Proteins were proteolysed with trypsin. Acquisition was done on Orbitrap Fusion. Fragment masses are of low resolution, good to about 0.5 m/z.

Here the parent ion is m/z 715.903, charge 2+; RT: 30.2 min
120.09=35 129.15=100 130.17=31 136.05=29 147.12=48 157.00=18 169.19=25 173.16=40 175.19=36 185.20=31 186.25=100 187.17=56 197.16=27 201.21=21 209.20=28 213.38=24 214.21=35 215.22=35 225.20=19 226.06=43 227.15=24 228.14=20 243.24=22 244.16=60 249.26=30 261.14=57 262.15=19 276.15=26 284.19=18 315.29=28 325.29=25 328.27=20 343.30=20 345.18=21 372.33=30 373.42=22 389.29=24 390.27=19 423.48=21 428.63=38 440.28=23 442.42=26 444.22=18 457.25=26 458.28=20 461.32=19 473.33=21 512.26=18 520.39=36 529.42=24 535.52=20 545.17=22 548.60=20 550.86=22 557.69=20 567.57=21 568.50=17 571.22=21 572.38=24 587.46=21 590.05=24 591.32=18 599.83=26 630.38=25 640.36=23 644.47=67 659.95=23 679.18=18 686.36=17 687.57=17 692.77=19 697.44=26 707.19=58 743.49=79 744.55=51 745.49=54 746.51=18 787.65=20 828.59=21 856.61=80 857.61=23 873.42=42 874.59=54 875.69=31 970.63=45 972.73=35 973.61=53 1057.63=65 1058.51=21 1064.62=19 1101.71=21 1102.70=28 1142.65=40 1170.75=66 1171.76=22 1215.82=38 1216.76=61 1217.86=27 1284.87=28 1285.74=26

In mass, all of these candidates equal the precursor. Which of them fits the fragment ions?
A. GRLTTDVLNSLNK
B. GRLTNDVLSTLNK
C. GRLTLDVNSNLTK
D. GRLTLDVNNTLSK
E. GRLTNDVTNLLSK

Option A: GRLTTDVLNSLNK. The counts of b and y ions that match are 18 for A, 10 for B, 8 for C, 7 for D and 7 for E.

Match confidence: 0.99
Annotation:
129.15 → y1-H2O
186.25 → a2
856.61 → b8
743.49 → b7
644.47 → b6
1170.75 → b11
1057.63 → b10
707.19 → precursor-H2O++
261.14 → y2
147.12 → y1
970.63 → b9
214.21 → b2
372.33 → b7++
1284.87 → b12
197.16 → b2-NH3
1285.74 → b12 isotope
529.42 → b5
857.61 → b8 isotope
243.24 → y2-H2O
1171.76 → b11 isotope
828.59 → a8
1058.51 → b10 isotope
787.65 → y7
461.32 → y4
687.57 → y12++